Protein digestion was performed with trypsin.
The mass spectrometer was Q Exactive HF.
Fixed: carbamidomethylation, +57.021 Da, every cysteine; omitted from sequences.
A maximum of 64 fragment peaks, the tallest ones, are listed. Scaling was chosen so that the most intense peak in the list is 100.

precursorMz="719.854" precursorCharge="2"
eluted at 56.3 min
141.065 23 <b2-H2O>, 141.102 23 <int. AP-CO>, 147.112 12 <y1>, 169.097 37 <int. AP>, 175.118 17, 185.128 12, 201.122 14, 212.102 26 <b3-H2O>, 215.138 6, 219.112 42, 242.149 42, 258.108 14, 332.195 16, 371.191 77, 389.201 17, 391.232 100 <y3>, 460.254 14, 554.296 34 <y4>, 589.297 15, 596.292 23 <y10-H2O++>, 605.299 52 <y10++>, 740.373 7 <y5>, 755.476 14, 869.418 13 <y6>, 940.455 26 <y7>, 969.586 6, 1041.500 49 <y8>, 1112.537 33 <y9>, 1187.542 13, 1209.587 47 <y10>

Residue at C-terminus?
K, lysine.

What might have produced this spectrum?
{"GTAPATAEWYPFK": "99%"}